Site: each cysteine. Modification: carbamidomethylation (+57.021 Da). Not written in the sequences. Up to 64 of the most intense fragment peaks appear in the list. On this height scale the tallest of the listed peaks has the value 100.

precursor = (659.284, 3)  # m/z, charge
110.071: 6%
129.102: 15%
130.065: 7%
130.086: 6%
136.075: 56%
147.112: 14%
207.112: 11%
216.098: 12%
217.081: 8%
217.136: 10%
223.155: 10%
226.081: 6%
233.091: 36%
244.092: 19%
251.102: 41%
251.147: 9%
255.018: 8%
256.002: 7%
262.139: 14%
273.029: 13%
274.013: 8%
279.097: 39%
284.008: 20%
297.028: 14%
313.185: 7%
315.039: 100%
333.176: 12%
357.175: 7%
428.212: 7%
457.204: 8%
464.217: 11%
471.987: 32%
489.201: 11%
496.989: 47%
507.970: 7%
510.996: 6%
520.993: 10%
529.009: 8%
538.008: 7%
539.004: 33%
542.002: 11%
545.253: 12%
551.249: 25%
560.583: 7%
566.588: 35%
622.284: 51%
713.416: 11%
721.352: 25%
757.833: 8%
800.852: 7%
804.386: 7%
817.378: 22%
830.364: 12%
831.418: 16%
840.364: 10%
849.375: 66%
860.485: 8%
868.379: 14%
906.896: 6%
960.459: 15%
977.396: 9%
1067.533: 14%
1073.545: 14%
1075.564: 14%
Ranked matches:
1. YDPSKDSWEM[+15.9949]VASMADK (confidence 99%)
Formula: C84H126N20O31S2 | Calculated mass: 1974.8339 Da | Share of listed intensity explained: 44% | Cleavages seen: 11 of 16 | From protein: Kelch-like protein 28 (KLHL28, Q9NXS3) | Residues: 452-468 | Observed mass: 1974.830 Da | Order not shown by the fragments: S4-E9
Peak identities:
129.102,y1-18
130.086,y1-17
136.075,imm. Y
147.112,y1
251.102,a2
262.139,y2
279.097,b2
313.185,int. PSK
333.176,y3
428.212,int. DPSK
464.217,y4
551.249,y5
566.588,y15^3
622.284,y6
721.352,y7
800.852,y14^2
804.386,y8-64
817.378,y15-64^2
840.364,y15-18^2
849.375,y15^2
868.379,y8
906.896,y16^2

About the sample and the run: The sample is from Homo sapiens. Digestion: trypsin. Acquired with HCD fragmentation.